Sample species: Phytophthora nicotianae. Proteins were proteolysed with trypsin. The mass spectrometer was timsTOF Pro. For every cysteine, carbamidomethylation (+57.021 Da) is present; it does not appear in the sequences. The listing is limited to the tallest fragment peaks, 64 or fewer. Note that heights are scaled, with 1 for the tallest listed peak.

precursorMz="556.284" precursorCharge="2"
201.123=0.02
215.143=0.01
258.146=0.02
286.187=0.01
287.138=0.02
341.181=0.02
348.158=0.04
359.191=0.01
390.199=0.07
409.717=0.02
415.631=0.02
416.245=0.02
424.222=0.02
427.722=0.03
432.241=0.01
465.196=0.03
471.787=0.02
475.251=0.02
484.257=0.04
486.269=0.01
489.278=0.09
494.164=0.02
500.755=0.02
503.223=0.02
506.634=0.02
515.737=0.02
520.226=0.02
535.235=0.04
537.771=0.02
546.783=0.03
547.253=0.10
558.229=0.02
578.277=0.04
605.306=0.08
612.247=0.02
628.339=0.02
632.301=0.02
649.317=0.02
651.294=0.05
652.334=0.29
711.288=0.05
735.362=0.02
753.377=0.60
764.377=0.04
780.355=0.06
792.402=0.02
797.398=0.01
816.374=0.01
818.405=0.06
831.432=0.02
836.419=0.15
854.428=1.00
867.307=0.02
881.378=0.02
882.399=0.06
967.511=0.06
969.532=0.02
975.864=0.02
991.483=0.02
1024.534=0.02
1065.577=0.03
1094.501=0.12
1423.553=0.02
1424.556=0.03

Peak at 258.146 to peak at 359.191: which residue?
Taking the difference yields 101.045, in agreement with threonine (T), residue mass 101.048.

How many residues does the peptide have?
11 residues.

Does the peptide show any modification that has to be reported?
Modifications to report: none.

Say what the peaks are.
y8 at 854.43; y7 at 753.38; y6 at 652.33; y8-H2O at 836.42; y4 at 390.20; y9 at 967.51; y9++ at 484.26; y8++ at 427.72; y7-H2O at 735.36; y9-H2O++ at 475.25; b4-H2O at 341.18; y10 at 1024.53; b3 at 258.15; b4 at 359.19

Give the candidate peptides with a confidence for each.
SGITTYVADGK 99%

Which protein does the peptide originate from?
Uncharacterized protein (AM587_10004340, A0A0W8CW84), residues 2717 to 2727 (shared; other genes: 4).

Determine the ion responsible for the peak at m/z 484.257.
The peak at m/z 484.257 belongs to y9++, i.e. the last 9 residues (ITTYVADGK), charge 2+.

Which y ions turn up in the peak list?
y4, y6, y7, y8, y9 and y10.